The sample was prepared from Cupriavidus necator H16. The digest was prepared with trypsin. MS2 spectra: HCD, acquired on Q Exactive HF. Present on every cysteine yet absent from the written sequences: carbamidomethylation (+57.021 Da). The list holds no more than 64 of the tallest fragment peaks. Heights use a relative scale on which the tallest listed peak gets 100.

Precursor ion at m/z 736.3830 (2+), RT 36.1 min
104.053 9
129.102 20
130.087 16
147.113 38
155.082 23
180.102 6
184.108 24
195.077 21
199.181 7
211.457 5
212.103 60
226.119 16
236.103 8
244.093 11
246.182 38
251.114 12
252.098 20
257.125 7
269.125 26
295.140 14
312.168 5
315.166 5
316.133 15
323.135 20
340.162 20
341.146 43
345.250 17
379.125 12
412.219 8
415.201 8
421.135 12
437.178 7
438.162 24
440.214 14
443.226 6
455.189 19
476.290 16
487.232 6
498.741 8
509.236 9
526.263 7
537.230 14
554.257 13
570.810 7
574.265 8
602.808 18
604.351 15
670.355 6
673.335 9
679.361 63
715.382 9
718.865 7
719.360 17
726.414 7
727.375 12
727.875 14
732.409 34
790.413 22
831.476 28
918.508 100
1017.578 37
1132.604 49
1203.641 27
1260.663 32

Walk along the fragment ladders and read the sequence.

The precursor has m/z 736.3830 and charge 2+, which gives a neutral mass of 1470.751 Da.

Reading from the C-terminal end, the y series starts at water plus a proton (19.018):
y1 147.113: +128.095 = K
y2 246.182: +99.069 = V
y3 345.250: +99.068 = V
y4 476.290: +131.040 = M
y5 604.351: +128.061 = Q
y6 732.409: +128.058 = Q
y7 831.476: +99.067 = V
y8 918.508: +87.032 = S
y9 1017.578: +99.070 = V
y10 1132.604: +115.026 = D
y11 1203.641: +71.037 = A
y12 1260.663: +57.022 = G
Whole peptide (MH+) minus the last y ion: 211.10 = maybe N + P; order not shown

Start at 1.007 (a proton) and follow the b series from the N-terminus:
b2 212.103: +211.096 = maybe N + P; order not shown
b3 269.125: +57.022 = G
b4 340.162: +71.037 = A
b5 455.189: +115.027 = D
b6 554.257: +99.068 = V

Together the steps give [gap 211.096]GADVSVQQMVVK, with each open stretch written as its mass.

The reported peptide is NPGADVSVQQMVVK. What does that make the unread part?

211.096: NP, 211.096 by calculation
Calculated mass 1470.750 Da; observed 1470.751 Da.

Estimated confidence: 99%
Peak identities: 104.053 imm. M, 129.102 y_1-H2O, 130.087 y_1-NH3, 147.113 y_1, 155.082 int PG, 184.108 a_2, 195.077 b_2-NH3, 212.103 b_2, 226.119 int PGA, 244.093 int GAD, 246.182 y_2, 251.114 b_3-H2O, 252.098 b_3-NH3, 257.125 int QQ, 269.125 b_3, 312.168 a_4, 315.166 int SVQ, 323.135 b_4-NH3, 340.162 b_4, 341.146 int PGAD, 345.250 y_3, 437.178 b_5-H2O, 438.162 b_5-NH3, 440.214 int PGADV, 443.226 int SVQQ, 455.189 b_5, 476.290 y_4, 487.232 int VQQM, 526.263 a_6, 537.230 b_6-NH3, 554.257 b_6, 604.351 y_5, 670.355 y_13-H2O^2, 679.361 y_13^2, 715.382 y_6-NH3, 727.375 precursor-H2O^2, 727.875 precursor-NH3^2, 732.409 y_6, 831.476 y_7, 918.508 y_8, 1017.578 y_9, 1132.604 y_10, 1203.641 y_11, 1260.663 y_12